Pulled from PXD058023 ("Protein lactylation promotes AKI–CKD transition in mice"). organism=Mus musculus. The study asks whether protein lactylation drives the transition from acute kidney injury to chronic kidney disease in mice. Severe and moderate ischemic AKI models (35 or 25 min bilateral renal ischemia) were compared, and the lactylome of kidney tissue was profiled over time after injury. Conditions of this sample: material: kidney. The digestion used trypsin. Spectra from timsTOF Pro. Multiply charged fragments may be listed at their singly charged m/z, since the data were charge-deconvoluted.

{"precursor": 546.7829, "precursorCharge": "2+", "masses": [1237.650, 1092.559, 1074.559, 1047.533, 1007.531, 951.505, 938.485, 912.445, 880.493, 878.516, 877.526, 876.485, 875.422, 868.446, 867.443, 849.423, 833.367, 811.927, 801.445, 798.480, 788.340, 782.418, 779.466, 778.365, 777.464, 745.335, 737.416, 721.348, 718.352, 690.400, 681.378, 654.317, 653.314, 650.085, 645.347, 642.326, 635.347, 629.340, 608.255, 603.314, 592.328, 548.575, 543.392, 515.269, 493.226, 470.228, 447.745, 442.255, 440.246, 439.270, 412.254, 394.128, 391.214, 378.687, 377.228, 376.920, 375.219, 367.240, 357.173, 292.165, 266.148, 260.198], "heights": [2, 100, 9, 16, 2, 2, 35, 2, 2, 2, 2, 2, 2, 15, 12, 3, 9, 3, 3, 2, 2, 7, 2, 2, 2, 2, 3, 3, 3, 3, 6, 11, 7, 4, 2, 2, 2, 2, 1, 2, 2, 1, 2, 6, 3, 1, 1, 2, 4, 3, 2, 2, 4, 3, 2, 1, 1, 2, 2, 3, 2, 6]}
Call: not identified
Neutral mass: 1091.551 Da